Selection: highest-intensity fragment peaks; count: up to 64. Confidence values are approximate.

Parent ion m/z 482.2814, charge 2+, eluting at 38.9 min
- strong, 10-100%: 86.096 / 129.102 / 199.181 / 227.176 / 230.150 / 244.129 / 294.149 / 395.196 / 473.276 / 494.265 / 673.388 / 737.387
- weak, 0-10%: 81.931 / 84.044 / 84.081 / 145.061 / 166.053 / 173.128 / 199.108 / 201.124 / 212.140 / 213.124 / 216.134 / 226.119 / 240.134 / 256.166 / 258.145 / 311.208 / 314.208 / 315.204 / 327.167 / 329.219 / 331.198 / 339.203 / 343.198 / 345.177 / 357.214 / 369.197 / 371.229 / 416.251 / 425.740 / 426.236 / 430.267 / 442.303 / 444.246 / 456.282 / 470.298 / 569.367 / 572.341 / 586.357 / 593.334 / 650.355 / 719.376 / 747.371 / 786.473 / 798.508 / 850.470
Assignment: ILSGVVTKM(ox), probability 99%
Modified residues: oxidation on M9; Formula: C42H78N10O13S; Calculated mass: 962.5471 Da; Precursor mass error: +1.2 ppm; Bonds covered: 8 of 8; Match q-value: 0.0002
Fragment assignments: y1 +M(ox) = 166.053; y2 +K = 294.149; y3 +T = 395.196; y4 +V = 494.265; y5 +V = 593.334; y6 +G = 650.355; y7 +S = 737.387; y7++ = 369.197; y8 +L = 850.470; y8++ = 425.740; b2 +IL = 227.176; b3 +S = 314.208; b4 +G = 371.229; b5 +V = 470.298; b6 +V = 569.367; b8 +TK = 798.508; y2-CH4SO = 230.150; y3-CH4SO = 331.198; y4-CH4SO = 430.267; y6-CH4SO = 586.357; y7-CH4SO = 673.388; y7-H2O = 719.376; y8-CH4SO = 786.473; a2 = 199.181; a5 = 442.303; prec-H2O++ = 473.276; SG internal = 145.061; LS-CO internal = 173.128; LS internal = 201.124; SGV-H2O internal = 226.119; LSG-H2O internal = 240.134; SGV internal = 244.129; GVV internal = 256.166; LSG internal = 258.145; VTK-H2O internal = 311.208; VTK internal = 329.219; SGVV internal = 343.198; LSGV internal = 357.214; immonium K-NH3 = 84.081; immonium L/I = 86.096

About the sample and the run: The sample analysed here came from Homo sapiens. The sample: run type: fraction series; strain: SK-N-MC expressing HLA-A*02:01; material: cells; health: Ewing sarcoma; treatment: interferon gamma; dose: 100 IU/mL; time: 24 h; extract: HLA class I peptides (bb7.2 immunoprecipitation); fraction: 9. Was there a digestion step? No, the peptides were measured without protease treatment. The mass spectrometer used was Orbitrap Fusion, with HCD as the fragmentation method.